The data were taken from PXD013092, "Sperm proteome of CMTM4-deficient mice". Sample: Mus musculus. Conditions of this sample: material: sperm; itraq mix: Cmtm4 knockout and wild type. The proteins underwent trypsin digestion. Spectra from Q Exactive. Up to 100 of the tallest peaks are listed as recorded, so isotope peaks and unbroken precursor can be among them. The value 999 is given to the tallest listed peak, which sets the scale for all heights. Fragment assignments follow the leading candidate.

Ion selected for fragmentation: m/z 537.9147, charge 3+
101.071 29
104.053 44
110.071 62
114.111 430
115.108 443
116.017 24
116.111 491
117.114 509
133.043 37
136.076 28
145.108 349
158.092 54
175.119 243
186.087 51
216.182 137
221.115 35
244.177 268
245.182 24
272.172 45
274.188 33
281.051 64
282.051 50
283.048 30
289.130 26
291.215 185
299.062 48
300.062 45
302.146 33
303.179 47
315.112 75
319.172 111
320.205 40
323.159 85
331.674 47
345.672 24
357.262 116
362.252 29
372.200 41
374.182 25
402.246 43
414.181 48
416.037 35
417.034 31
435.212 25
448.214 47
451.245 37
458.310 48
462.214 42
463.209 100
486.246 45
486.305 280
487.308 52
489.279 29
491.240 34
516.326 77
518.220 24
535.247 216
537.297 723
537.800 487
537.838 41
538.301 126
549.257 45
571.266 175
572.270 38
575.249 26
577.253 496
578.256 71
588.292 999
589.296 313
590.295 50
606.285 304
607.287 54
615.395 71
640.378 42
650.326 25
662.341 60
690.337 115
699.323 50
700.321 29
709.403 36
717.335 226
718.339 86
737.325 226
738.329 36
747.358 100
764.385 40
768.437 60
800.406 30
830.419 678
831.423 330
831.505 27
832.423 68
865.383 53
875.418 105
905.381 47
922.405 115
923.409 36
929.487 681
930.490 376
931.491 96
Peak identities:
y1 175.119
y3 319.172
y4 448.214
y5 535.247
y6 606.285
y7 737.325
y8 865.383
y9 922.405
b2 303.179
b3 463.209
b4 577.253
b5 690.337
b6 747.358
b7 875.418
y1-17 158.092
y3-17 302.146
y5-17 518.220
y9-17 905.381
a3 435.212
a4 549.257
a5 662.341
imm(Q) 101.071
imm(M) 104.053
imm(C(cam)) 133.043
whole tag 145.108
reporter ion 114.111
reporter ion 115.108
reporter ion 116.111
reporter ion 117.114
b4+i 578.256
y6+i 607.287
y7+i 738.329
y9+i 923.409
Best candidate: (+144.10)-GTC(+57.02)NIGQMASEGSR [99%]
Chemical formula: C59[13C]3H106N21[15N]O24S2 | Precursor mass error: -2.5 ppm | Share of listed intensity explained: 38% | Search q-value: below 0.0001 | Source protein: Actin-like 11 (Actl11, Q9D5V1) | Position in protein: 162-175 | Species: Mus musculus